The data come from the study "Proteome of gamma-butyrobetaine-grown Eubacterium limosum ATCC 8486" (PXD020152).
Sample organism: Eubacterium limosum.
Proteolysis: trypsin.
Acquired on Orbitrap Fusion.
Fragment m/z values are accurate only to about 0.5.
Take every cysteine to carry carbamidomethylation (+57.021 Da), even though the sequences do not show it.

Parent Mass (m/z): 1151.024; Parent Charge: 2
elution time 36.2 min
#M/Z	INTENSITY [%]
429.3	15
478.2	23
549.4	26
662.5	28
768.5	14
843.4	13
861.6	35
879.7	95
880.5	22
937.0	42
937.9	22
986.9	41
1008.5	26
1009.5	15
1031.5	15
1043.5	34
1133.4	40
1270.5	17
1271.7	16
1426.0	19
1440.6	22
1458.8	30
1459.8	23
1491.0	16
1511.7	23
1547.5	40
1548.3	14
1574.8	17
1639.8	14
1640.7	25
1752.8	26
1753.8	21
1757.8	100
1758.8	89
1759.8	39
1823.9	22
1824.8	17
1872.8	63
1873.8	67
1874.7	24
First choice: DTLVDPSDSTDFFAQIASEDK 99%
Monoisotopic mass: 2300.0332 Da | Matched intensity: 74% | Backbone bonds with an ion: 11 of 20 | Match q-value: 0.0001 | Observed mass: 2300.033 Da | Order taken from the database: D1-L3, P6-D8, S9-T10, D11-F12, S18-K21
Peaks accounted for:
1757.8 y16
879.7 y16++
1758.8 y16 isotope
1873.8 y17 isotope
1872.8 y17
937.0 y17++
986.9 y18++
861.6 y8
1458.8 y13
662.5 y6
1752.8 b16
549.4 y5
1008.5 y9
478.2 y4
1511.7 b14
1459.8 y13 isotope
1823.9 b17
1440.6 b13
1753.8 b16 isotope
1824.8 b17 isotope
1270.5 y11
1271.7 y11 isotope
429.3 b4
1031.5 b10
1009.5 y9 isotope
1639.8 b15
843.4 b8